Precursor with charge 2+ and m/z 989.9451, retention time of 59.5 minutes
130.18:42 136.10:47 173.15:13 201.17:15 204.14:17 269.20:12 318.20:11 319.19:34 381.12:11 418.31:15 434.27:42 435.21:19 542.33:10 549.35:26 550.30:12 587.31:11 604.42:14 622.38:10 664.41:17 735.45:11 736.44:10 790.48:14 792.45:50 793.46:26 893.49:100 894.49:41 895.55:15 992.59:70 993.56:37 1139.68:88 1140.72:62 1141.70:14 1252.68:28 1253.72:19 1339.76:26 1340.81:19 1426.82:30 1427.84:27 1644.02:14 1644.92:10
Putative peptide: ATYGC(+57.02)SSLFVTGADDGTTR (confident, 99%)
PTMs: carbamidomethylation on C5; Monoisotopic mass: 1977.8738 Da; Precursor error: +0.9 ppm; Backbone bonds with an ion: 13 of 18; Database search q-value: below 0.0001; Taxon: Toxoplasma gondii; Neutral mass: 1977.876 Da
Annotated peaks: 136.10 Y immonium | 173.15 b2 | 318.20 b3-H2O | 434.27 y4 | 549.35 y5 | 550.30 y5 isotope | 622.38 b6-H2O | 664.41 y6 | 735.45 y7 | 792.45 y8 | 793.46 y8 isotope | 893.49 y9 | 894.49 y9 isotope | 992.59 y10 | 993.56 y10 isotope | 1139.68 y11 | 1140.72 y11 isotope | 1252.68 y12 | 1253.72 y12 isotope | 1339.76 y13 | 1340.81 y13 isotope | 1426.82 y14 | 1427.84 y14 isotope | 1644.02 y16 | 1644.92 y16 isotope

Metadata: Origin (species): Toxoplasma gondii. Proteins were subjected to digestion with trypsin. What were the spectra measured on? Orbitrap Eclipse. Fragments were measured at unit resolution, so match them within 0.5 m/z.